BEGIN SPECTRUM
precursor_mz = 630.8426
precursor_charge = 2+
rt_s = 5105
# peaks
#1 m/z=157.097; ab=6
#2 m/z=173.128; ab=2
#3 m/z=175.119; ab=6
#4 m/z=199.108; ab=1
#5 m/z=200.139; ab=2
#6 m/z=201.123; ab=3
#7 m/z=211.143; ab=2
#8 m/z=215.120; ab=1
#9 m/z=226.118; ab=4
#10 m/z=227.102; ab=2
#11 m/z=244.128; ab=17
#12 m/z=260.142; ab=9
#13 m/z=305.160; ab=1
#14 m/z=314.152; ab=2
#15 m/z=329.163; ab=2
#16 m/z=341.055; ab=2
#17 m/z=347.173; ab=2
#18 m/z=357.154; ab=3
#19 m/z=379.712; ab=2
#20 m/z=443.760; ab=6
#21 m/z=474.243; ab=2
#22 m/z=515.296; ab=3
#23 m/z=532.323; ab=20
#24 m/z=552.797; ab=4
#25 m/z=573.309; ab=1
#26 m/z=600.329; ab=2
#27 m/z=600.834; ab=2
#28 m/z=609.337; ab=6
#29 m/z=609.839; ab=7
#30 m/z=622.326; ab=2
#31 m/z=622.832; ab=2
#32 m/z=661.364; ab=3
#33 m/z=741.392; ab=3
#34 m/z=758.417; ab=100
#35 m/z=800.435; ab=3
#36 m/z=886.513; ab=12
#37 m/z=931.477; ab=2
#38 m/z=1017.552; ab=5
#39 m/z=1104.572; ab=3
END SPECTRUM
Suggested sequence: [Carbamyl]-LSMKPEPLFR
Confidence: 0.90
PTMs: carbamylation on the N-terminus
Elemental formula: C57H93N15O15S
Monoisotopic mass: 1259.6696 Da
Precursor mass error: +0.8 ppm
Cleavages seen: 7 of 9
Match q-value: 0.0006
Protein: Microtubule-associated protein 1B (Map1b, P15205)
Position in protein: 391-400
Protein's organism: Rattus norvegicus
Residues the ladder does not order: P7-F9
Peak annotations:
m/z 157.097: b1+
m/z 175.119: y1+
m/z 199.108: internal PE-CO
m/z 211.143: internal PL
m/z 226.118: b2-H2O+
m/z 227.102: internal PE
m/z 244.128: b2+
m/z 260.142: internal MK
m/z 305.160: y2-NH3+
m/z 347.173: a3+
m/z 357.154: b3-H2O+
m/z 379.712: y6++
m/z 443.760: y7++
m/z 515.296: y4-NH3+
m/z 532.323: y4+
m/z 552.797: y9++
m/z 622.326: p-NH3++
m/z 622.832: p-NH3++ M+1
m/z 661.364: y5+
m/z 741.392: y6-NH3+
m/z 758.417: y6+
m/z 886.513: y7+
m/z 1017.552: y8+

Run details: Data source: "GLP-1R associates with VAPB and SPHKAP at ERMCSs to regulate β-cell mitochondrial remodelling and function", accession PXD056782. The analysed material came from Rattus norvegicus. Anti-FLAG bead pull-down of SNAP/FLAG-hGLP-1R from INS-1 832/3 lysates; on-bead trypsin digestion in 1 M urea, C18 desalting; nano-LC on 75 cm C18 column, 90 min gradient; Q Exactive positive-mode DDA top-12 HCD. Proteins were subjected to digestion with trypsin. Tandem mass spectra were obtained on Q Exactive by means of HCD fragmentation.